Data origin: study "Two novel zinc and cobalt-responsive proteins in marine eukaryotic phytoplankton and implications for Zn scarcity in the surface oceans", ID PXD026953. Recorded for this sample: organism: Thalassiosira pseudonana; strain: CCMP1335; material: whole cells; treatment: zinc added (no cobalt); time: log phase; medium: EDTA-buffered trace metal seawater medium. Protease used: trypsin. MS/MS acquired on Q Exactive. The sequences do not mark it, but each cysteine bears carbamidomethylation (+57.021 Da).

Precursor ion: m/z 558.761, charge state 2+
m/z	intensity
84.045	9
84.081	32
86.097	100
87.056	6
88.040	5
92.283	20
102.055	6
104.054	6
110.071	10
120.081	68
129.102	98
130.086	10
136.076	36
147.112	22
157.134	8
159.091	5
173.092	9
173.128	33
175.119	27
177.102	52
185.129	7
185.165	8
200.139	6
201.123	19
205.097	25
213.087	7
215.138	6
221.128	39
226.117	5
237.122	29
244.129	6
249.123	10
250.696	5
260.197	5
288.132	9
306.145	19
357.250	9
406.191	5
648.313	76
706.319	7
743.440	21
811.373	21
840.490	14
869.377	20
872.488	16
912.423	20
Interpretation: GFTYGGEMVR, good
Modified residues: none
Calculated monoisotopic mass: 1115.5070 Da
Intensity explained: 39%
Cleavages seen: 4 of 9
Source protein: acetylornithine transaminase (THAPSDRAFT_270136, B8CGH5)
Location: 215-224
Precursor neutral mass: 1115.507 Da
Peaks accounted for: y1 at 175.119; y6 at 648.313; y7 at 811.373; y7++ at 406.191; y8 at 912.423; b2 at 205.097; b3 at 306.145; b3-H2O at 288.132; a2 at 177.102; immonium E-H2O at 84.045; immonium E at 102.055; immonium M at 104.054; immonium F at 120.081; immonium Y at 136.076